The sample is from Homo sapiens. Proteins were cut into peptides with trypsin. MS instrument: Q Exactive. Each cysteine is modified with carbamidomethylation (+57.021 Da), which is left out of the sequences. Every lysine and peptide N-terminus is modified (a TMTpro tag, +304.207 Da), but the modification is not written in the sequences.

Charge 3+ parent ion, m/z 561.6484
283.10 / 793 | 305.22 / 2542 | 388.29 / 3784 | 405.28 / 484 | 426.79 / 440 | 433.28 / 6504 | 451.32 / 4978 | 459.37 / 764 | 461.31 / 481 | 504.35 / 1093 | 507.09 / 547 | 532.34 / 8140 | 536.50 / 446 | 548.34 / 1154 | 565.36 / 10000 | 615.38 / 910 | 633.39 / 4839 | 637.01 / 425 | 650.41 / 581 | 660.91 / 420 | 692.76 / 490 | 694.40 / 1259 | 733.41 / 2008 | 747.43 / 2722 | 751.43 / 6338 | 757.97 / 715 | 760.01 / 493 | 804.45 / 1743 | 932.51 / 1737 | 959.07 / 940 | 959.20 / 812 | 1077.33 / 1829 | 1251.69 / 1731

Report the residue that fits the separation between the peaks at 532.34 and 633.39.
For a gap of 101.05, the match is threonine (T), with residue mass 101.05.

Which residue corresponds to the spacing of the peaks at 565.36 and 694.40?
Measured gap 129.04 versus residue mass 129.04: a match to glutamate (E).

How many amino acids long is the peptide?
10 amino acid residues.

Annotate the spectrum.
y1 +K: 451.32
y2 +N: 565.36
y3 +E: 694.40
y4 +G: 751.43
b1 +Q: 433.28
b2 +V: 532.34
b3 +T: 633.39
b4 +N: 747.43
b5 +G: 804.45
b6 +Q: 932.51
y2-NH3: 548.34
y4-H2O: 733.41
b3-H2O: 615.38
a1: 405.28
a2: 504.35
intact tag: 305.22

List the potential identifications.
1) QVTNGQGENK (99%)

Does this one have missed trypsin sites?
No site was missed.

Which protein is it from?
C-Jun-amino-terminal kinase-interacting protein 4 (SPAG9, O60271), residues 656 to 665.

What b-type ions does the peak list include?
b1, b2, b3, b4, b5 and b6.

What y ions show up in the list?
y1, y2, y3 and y4.